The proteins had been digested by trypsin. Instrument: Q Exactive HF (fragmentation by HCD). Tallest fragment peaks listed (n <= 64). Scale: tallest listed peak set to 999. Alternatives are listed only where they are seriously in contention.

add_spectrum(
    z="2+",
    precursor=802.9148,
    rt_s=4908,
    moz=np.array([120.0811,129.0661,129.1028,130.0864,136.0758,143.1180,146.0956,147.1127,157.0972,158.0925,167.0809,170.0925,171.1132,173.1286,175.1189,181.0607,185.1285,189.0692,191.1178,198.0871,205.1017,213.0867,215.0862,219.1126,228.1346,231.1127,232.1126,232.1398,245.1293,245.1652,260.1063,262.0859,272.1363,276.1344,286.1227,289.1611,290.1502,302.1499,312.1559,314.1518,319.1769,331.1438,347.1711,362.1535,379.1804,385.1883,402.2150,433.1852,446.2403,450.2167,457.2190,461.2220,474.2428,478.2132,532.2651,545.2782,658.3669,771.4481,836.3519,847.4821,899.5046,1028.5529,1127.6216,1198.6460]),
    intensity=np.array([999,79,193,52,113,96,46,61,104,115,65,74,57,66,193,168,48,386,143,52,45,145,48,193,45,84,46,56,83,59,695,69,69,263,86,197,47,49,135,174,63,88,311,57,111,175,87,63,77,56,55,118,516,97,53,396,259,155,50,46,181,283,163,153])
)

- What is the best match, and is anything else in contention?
  MGAFAVEQLLAGQGGR
ID confidence: almost certain, 99%

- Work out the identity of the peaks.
  175.1189 → y1
232.1398 → y2
289.1611 → y3
474.2428 → y5
545.2782 → y6
658.3669 → y7
771.4481 → y8
899.5046 → y9
1028.5529 → y10
1127.6216 → y11
1198.6460 → y12
189.0692 → b2
260.1063 → b3
478.2132 → b5
158.0925 → y1-NH3
272.1363 → y3-NH3
457.2190 → y5-NH3
232.1126 → a3
450.2167 → a5
129.0661 → int GA
143.1180 → int AV-CO
171.1132 → int AV
185.1285 → int LA
191.1178 → int AF-CO
219.1126 → int AF
276.1344 → int GAF
290.1502 → int AFA
347.1711 → int GAFA
120.0811 → immonium F

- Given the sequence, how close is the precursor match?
  The computed m/z is 802.9143; the error is therefore +0.6 ppm.